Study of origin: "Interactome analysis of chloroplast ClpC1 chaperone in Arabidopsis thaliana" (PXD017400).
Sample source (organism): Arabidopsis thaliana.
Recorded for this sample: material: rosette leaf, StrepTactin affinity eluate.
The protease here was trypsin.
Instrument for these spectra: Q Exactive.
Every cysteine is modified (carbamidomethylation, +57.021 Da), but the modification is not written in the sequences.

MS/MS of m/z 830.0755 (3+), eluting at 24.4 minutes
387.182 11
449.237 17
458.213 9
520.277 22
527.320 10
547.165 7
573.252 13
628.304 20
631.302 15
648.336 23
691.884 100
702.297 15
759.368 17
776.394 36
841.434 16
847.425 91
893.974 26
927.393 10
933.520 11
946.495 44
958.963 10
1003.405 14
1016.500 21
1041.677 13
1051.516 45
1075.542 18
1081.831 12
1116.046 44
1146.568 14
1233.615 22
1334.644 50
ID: TGVEADEPQKVTSAEVAQQASQSK
Confidence: confident, 99%
PTMs: none | Chemical formula: C102H170N30O42 | Bonds covered: 15 of 23 | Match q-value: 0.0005 | Source protein: Brefeldin A-inhibited guanine nucleotide-exchange protein 5 (BIG5, F4IXW2) | Position in protein: 61-84
Marked peaks:
387.182  b(4)
449.237  y(4)
520.277  y(5)
573.252  b(6)
628.304  b(12)^2+
631.302  y(6)-17
648.336  y(6)
702.297  b(7)
759.368  y(7)-17
776.394  y(7)
847.425  y(8)
893.974  y(17)^2+
927.393  b(9)
946.495  y(9)
1051.516  y(20)^2+
1075.542  y(10)
1116.046  y(21)^2+
1146.568  y(11)
1233.615  y(12)
1334.644  y(13)